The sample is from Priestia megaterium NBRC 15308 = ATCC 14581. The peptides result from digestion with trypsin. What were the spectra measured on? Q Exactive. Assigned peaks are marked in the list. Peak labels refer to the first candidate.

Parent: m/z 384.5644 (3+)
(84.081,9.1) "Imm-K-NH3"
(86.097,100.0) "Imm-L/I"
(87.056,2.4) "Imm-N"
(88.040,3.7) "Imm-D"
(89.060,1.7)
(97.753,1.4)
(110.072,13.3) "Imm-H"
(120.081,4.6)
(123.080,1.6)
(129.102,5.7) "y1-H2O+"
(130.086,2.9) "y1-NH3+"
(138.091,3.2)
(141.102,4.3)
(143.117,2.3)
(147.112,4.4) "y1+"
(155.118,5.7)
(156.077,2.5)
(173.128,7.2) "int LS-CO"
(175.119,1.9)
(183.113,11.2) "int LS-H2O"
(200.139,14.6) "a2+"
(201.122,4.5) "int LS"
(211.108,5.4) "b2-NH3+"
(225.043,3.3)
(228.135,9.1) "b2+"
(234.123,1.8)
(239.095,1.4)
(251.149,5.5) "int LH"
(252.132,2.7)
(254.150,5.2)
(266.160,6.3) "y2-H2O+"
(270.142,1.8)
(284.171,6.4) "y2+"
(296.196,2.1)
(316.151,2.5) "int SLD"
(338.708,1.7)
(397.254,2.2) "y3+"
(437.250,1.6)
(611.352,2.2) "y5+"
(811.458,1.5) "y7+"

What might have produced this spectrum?
INLSLDVLHK (secure, 99%)

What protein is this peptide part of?
4-diphosphocytidyl-2-C-methyl-D-erythritol kinase (ispE, A0A0B6AJE6), residues 11 to 20.

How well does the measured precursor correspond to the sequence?
Calc. m/z 384.5643, error +0.3 ppm.

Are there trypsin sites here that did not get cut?
No missed sites.

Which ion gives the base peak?
m/z 86.097 corresponds to Imm-L/I, i.e. the immonium ion of leucine or isoleucine.